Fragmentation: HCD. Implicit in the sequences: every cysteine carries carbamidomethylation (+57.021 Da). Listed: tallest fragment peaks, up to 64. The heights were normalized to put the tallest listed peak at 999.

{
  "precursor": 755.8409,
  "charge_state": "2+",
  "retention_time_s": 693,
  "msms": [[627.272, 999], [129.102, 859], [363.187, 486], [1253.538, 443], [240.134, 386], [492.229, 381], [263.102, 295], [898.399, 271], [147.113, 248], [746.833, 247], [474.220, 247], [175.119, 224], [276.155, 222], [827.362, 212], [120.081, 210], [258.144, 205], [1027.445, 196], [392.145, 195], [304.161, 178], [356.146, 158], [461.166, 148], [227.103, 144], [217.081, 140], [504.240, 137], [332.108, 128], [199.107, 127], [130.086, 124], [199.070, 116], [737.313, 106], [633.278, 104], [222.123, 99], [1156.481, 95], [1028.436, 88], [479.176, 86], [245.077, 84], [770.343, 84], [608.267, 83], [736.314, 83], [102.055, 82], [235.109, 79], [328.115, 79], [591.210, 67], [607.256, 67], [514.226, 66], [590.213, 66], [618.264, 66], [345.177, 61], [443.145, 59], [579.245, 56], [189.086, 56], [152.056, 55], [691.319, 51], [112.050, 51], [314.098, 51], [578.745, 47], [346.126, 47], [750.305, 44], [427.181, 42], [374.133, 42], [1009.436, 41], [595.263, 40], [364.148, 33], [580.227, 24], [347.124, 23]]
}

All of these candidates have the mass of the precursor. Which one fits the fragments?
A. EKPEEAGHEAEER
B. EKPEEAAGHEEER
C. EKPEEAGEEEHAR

A, that is, EKPEEAGHEAEER. Matched b and y ions: 15 for A, 12 for B and 13 for C.

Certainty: 99%
Peak identities: 175.119 -> y1 | 304.161 -> y2 | 504.240 -> y4 | 633.278 -> y5 | 770.343 -> y6 | 827.362 -> y7 | 898.399 -> y8 | 1027.445 -> y9 | 514.226 -> y9++ | 1156.481 -> y10 | 578.745 -> y10++ | 1253.538 -> y11 | 627.272 -> y11++ | 691.319 -> y12++ | 258.144 -> b2 | 1009.436 -> y9-H2O | 618.264 -> y11-H2O++ | 240.134 -> b2-H2O | 102.055 -> a1 | 746.833 -> prec-H2O++ | 199.107 -> internal PE-CO | 227.103 -> internal PE | 356.146 -> internal PEE | 427.181 -> internal PEEA | 579.245 -> y10++ iso1